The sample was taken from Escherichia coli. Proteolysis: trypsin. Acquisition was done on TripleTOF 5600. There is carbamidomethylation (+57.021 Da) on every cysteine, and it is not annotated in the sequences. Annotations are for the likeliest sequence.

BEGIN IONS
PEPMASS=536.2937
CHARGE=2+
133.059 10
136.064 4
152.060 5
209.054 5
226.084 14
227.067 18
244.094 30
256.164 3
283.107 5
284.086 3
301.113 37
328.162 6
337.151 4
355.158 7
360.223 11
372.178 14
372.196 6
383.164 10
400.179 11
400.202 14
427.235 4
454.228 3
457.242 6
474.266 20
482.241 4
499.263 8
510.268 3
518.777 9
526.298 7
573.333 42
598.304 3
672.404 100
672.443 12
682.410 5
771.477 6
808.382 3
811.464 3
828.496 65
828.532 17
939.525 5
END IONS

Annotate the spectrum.
- y3 +NVK, 360.223
- y4 +N, 474.266
- y5 +V, 573.333
- y6 +V, 672.404
- y7 +V, 771.477
- y8 +G, 828.496
- b2 +DQ, 244.094
- b3 +G, 301.113
- b4 +V, 400.179
- y4-17, 457.242
- y8-17, 811.464
- y9-17, 939.525
- b2-18, 226.084
- b2-17, 227.067
- b3-18, 283.107
- b3-17, 284.086
- b8-18, 808.382
- internal-GVV, 256.164
- internal-VNN, 328.162

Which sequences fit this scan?
DQGVVVNNVK (confidence 99%)

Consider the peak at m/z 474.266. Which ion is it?
m/z: 474.266 | Ion: y4 | Description: the last 4 residues (NNVK), charge 1+

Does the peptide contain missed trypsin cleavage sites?
There are none.

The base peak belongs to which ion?
Assignment for m/z 672.404: y6, i.e. the last 6 residues (VVNNVK), charge 1+.